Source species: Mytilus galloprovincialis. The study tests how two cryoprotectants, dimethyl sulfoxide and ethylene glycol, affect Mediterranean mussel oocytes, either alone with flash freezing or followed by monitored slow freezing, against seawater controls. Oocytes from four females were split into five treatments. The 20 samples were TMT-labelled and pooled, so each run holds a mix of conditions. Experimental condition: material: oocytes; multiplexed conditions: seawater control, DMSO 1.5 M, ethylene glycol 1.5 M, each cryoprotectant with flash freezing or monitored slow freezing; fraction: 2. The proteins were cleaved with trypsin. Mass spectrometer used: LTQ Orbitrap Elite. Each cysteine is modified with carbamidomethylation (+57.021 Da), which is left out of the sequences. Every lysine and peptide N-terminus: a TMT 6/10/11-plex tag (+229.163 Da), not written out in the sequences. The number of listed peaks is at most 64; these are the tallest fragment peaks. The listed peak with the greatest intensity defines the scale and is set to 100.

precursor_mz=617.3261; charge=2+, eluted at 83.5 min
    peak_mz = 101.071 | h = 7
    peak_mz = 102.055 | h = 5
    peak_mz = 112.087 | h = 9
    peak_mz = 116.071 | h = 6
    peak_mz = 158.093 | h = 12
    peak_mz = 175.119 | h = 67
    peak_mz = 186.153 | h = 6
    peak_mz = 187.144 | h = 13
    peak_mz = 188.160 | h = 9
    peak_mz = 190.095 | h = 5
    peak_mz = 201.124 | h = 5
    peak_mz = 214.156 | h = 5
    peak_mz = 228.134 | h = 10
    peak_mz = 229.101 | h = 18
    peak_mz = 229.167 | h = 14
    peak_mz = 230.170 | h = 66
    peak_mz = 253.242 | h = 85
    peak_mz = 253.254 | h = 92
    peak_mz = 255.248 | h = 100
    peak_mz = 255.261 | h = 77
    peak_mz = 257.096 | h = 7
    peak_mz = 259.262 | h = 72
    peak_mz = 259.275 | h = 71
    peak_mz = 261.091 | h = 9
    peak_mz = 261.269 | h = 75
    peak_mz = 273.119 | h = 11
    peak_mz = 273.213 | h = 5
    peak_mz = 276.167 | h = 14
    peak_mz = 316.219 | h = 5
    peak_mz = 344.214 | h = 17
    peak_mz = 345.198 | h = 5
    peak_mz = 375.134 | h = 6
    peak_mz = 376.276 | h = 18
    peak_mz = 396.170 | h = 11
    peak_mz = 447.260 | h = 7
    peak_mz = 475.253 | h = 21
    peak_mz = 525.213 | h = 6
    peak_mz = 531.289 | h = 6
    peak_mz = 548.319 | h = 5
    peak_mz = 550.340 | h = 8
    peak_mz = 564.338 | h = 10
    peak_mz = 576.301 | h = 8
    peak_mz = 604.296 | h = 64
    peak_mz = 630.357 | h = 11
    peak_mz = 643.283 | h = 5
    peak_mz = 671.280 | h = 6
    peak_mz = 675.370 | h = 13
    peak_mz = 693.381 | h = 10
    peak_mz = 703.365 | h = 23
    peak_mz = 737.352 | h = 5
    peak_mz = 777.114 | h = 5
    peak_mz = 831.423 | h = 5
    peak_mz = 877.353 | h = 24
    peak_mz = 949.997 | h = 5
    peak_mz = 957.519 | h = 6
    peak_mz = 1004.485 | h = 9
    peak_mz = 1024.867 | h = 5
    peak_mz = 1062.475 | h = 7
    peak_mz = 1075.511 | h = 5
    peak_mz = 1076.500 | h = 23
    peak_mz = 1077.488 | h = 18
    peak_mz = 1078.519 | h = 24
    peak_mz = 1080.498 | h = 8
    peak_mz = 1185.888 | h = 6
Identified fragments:
mz,ion
175.119,y1 +R
531.289,y4 +QID
630.357,y5 +V
344.214,b1 +N
475.253,b2 +M
604.296,b3 +E
703.365,b4 +V
831.423,b5 +Q
158.093,y1-17
273.119,y2-17
316.219,a1
447.260,a2
576.301,a3
675.370,a4
101.071,Q immonium
102.055,E immonium
112.087,R-17 immonium
230.170,tag ion
Likeliest peptide: NMEVQIDR
How sure: very high
Precursor mass error: -0.8 ppm; Matched intensity: 28%; Backbone bonds with an ion: 6 of 7; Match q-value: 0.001; From protein: Peptidase S54 rhomboid domain-containing protein (MGAL_10B039153, A0A8B6CLZ0); Protein positions: 1033-1040; Observed mass: 1232.638 Da